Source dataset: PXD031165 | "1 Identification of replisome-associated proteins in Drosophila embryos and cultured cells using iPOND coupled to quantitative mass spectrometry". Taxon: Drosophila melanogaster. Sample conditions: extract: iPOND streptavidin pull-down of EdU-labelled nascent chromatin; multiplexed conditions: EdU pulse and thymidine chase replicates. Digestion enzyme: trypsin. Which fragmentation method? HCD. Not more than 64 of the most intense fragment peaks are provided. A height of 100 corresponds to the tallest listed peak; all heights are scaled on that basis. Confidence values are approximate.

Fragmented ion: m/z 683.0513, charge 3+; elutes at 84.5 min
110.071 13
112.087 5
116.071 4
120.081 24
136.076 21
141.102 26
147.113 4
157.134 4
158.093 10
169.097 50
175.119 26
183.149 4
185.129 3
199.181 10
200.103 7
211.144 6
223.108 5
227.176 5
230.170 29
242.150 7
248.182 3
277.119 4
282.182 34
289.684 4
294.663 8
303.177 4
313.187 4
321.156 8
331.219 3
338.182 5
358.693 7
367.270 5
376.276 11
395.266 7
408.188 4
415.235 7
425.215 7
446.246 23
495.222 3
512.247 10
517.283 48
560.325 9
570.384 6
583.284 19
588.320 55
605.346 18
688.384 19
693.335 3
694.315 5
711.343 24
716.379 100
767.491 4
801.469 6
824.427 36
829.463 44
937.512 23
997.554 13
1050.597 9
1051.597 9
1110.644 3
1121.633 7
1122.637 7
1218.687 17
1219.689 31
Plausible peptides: {"[TMT6plex]-TDAAQLPALIIQASSYR": "very strong, 99%"}
Modified residues: a TMT 6/10/11-plex tag on the N-terminus
Formula: C88[13C]4H152N23[15N]O28
Precursor mass error: +0.4 ppm
Intensity explained: 83%
Cleavages seen: 16 of 16
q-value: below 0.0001
Taxon: Drosophila melanogaster
Stretches of unproven order: none
Matched peaks: b5 (716.379), b4 (588.320), int. PA (169.097), b3 (517.283), b6 (829.463), y7 (824.427), int. LPA (282.182), whole tag (230.170), y1 (175.119), int. PA-CO (141.102), y6 (711.343), b2 (446.246), y8 (937.512), Y immonium (136.076), a5 (688.384), y5 (583.284), y11 (1218.687), b8 (997.554), y4 (512.247), int. LI-CO (199.181), y1-NH3 (158.093), y9+i (1051.597), a4 (560.325), y9 (1050.597), y2-NH3 (321.156), int. AQ (200.103), int. LPAL (395.266), y10+i (1122.637), y3 (425.215), y10 (1121.633), int. QL (242.150), a6 (801.469), int. LP (211.144), int. LI (227.176), R-NH3 immonium (112.087), y2 (338.182), y6-NH3 (694.315), int. AQL (313.187), y3-NH3 (408.188), int. AL-CO (157.134), int. LP-CO (183.149), y6-H2O (693.335), b1 (331.219), y4-NH3 (495.222), int. AL (185.129), b9 (1110.644)